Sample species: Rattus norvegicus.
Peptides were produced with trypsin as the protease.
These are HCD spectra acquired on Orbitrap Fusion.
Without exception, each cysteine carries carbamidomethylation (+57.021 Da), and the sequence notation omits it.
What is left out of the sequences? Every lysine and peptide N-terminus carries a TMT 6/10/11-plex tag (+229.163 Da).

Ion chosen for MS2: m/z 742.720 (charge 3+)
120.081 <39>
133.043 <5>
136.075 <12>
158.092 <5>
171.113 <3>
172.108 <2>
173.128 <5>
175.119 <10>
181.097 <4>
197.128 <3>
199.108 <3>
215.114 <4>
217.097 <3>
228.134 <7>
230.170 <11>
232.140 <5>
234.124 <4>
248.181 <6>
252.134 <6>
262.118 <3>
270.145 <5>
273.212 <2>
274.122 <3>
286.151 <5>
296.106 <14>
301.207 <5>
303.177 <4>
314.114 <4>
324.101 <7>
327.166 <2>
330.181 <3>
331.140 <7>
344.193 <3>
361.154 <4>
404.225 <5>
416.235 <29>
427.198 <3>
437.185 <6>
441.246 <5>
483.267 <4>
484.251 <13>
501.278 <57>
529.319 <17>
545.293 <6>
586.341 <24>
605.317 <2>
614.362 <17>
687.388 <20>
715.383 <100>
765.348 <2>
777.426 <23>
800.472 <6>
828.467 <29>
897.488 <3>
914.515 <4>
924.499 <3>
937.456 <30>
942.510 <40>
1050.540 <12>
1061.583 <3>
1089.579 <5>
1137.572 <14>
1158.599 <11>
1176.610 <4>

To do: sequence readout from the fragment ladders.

The precursor ion at m/z 742.720 carries charge 3+, so its neutral mass is 2225.138 Da.

y ions: C-terminus first, starting mass water plus a proton (19.018):
y1 175.119: +156.101 = R
y2 232.140: +57.021 = G
y3 303.177: +71.037 = A
y4 404.225: +101.048 = T
y5 501.278: +97.053 = P
y6 614.362: +113.084 = L/I
y7 777.426: +163.064 = Y
y8 937.456: +160.030 = C(+57.02)
y9 1050.540: +113.084 = L/I
y10 1137.572: +87.032 = S
The whole peptide (MH+) lies 1088.57 above the last y ion, matching a stretch of undetermined residues

For the b series, read from the N-terminus and start from a proton (1.007):
b1 301.207: +300.200 = A with the terminal +229.16
b2 416.235: +115.028 = D
b3 529.319: +113.084 = L/I
b4 586.341: +57.022 = G
b5 715.383: +129.042 = E
b6 828.467: +113.084 = L/I
b7 942.510: +114.043 = N
b8 1089.579: +147.069 = F
b9 1176.610: +87.031 = S

Record: peptide ADLGELNFSLCYLPTAGR, matched; mass 2225.135 Da, calculated. The mass differences alone cannot distinguish L from I.

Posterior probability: 0.99
Interpreted peaks: y1 +R = 175.119, y2 +G = 232.140, y3 +A = 303.177, y4 +T = 404.225, y5 +P = 501.278, y6 +L = 614.362, y7 +Y = 777.426, y8 +C = 937.456, y9 +L = 1050.540, y10 +S = 1137.572, b1 +A = 301.207, b2 +D = 416.235, b3 +L = 529.319, b4 +G = 586.341, b5 +E = 715.383, b6 +L = 828.467, b7 +N = 942.510, b8 +F = 1089.579, b9 +S = 1176.610, y1-NH3 = 158.092, y2-NH3 = 215.114, y3-NH3 = 286.151, y5-H2O = 483.267, y5-NH3 = 484.251, b7-H2O = 924.499, b9-H2O = 1158.599, a1 = 273.212, a5 = 687.388, a6 = 800.472, a7 = 914.515, a8 = 1061.583, internal-LG = 171.113, internal-PT-H2O = 181.097, internal-PT = 199.108, internal-LN = 228.134, internal-NF-CO = 234.124, internal-PTA-H2O = 252.134, internal-NF = 262.118, internal-PTA = 270.145, internal-LC = 274.122, internal-CY-CO = 296.106, internal-CY = 324.101, internal-PTAG = 327.166, internal-SLC = 361.154, internal-LCY = 437.185, imm. F = 120.081, imm. C(cam) = 133.043, imm. Y = 136.075, cleaved tag = 230.170